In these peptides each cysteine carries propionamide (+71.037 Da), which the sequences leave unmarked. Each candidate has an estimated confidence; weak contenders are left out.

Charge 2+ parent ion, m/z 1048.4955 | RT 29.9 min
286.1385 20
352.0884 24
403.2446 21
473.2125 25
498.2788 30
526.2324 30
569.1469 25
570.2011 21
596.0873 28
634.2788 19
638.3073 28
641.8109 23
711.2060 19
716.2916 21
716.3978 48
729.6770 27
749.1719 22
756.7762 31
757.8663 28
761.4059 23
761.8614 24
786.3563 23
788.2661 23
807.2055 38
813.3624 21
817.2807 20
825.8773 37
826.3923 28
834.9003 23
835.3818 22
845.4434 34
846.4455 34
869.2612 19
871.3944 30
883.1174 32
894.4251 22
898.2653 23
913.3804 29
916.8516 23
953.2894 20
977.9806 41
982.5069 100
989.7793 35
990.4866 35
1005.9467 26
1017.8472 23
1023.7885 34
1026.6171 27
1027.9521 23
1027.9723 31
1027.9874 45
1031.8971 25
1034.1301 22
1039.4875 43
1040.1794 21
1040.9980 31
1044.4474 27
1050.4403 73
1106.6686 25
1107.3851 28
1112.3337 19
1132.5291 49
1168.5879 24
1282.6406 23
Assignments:
ion	m/z
y6	716.3978
y7	845.4434
y8	982.5069
y9	1168.5879
y10	1282.6406
y10²⁺	641.8109
y13²⁺	834.9003
y12-NH3²⁺	761.8614
y13-H2O²⁺	825.8773
y13-NH3²⁺	826.3923
parent-H2O²⁺	1039.4875
internal-GID	286.1385
y7 isotope	846.4455
Putative peptide: AAGIDEQENWHEGKENIR (prob. 0.90)
Mods: none
Precursor error: +2.2 ppm
Backbone bonds with an ion: 6 of 17
From protein: Cytosol aminopeptidase (LAP3, P28838)
Protein positions: 105-122
Species: Homo sapiens

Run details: Sample organism: Homo sapiens. Recorded for this sample: material: cerebral cortex; clinical group: chronic traumatic encephalopathy; extract: sarkosyl-insoluble fraction. The digestion used trypsin. Which instrument? timsTOF Pro.